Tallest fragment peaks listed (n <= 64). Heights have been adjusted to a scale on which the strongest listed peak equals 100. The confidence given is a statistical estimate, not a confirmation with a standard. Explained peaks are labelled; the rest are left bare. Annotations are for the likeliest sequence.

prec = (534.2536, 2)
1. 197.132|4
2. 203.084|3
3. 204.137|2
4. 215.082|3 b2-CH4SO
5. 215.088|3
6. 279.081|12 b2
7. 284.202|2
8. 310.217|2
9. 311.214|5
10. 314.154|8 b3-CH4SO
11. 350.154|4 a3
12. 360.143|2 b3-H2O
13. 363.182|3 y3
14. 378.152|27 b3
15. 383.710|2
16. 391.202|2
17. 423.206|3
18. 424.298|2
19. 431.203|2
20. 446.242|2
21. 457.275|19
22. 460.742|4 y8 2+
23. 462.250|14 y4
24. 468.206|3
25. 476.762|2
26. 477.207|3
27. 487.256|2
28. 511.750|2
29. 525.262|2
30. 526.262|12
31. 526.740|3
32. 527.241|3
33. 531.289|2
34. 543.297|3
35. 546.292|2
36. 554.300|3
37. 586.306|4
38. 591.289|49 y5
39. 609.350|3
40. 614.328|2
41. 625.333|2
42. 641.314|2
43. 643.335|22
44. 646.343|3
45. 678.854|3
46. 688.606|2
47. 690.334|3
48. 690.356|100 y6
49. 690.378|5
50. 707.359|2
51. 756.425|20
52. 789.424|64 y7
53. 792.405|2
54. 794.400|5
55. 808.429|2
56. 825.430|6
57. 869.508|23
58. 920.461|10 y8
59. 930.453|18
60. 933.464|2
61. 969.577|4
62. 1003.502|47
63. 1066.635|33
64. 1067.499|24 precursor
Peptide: M(ox)MVVEVMGR (0.98)
Formula: C43H78N12O13S3
Calculated monoisotopic mass: 1066.4973 Da
Precursor mass error: -4.4 ppm
Cleavages seen: 6 of 8
Species: Akkermansia muciniphila
Observed mass: 1066.493 Da

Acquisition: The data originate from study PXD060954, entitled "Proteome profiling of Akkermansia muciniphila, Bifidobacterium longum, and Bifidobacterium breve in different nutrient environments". Sample species: Akkermansia muciniphila ATCC BAA-835. The sample was digested using trypsin. Instrument: timsTOF Pro.